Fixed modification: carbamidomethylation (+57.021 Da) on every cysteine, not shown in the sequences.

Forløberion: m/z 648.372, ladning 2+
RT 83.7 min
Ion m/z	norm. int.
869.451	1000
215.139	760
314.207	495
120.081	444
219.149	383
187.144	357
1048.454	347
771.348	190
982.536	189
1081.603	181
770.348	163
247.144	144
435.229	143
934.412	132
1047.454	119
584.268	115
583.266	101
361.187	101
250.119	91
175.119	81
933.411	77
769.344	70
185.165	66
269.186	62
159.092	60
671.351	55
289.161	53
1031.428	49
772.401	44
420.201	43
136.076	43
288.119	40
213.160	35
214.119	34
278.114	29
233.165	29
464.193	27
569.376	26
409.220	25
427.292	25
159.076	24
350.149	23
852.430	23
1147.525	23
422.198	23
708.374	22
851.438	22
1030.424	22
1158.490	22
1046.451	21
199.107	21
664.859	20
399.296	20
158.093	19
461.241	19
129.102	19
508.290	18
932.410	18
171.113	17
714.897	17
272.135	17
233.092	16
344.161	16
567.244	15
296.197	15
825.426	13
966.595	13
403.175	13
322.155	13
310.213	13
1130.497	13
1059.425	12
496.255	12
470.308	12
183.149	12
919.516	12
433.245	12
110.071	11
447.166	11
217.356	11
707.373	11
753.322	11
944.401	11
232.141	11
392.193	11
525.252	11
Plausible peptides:
#1 TLVIPTYVYAR	0.99
Mods: none; Backbone bonds with an ion: 8 of 10; From protein: Uncharacterized protein (A0A0F7STQ8); Protein positions: 210-220; Species: Phaffia rhodozyma
Peak labels:
| m/z | ion |
|---|---|
| 136.076 | Imm-Y |
| 158.093 | y1-NH3 |
| 171.113 | internal-PT-CO |
| 175.119 | y1 |
| 185.165 | internal-LV-CO |
| 187.144 | a2 |
| 199.107 | internal-PT |
| 213.160 | internal-LV |
| 215.139 | b2 |
| 296.197 | b3-H2O |
| 310.213 | internal-VIP |
| 314.207 | b3 |
| 392.193 | y3-NH3 |
| 399.296 | a4 |
| 409.220 | y3 |
| 427.292 | b4 |
| 435.229 | y7^2+ |
| 461.241 | internal-PTYV |
| 508.290 | y4 |
| 671.351 | y5 |
| 772.401 | y6 |
| 851.438 | y7-H2O |
| 852.430 | y7-NH3 |
| 869.451 | y7 |
| 982.536 | y8 |
| 1081.603 | y9 |
Looks chimeric with: FVNYWYMGGR (2+, m/z 646.80): y2 232.141, b2 247.144, y3 289.161, b3 361.187, y4 420.201, y5 583.266, y6 769.344, y7 932.410, y8 1046.451

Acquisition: Source species: Phaffia rhodozyma. Conditions of this sample: strain: CBS 6938; genotype: wild type; material: cells; time: 12 h culture; extract: K-ε-GG ubiquitin remnant peptide enrichment. Protease: trypsin. Instrument = Q Exactive HF-X; fragmentation = HCD.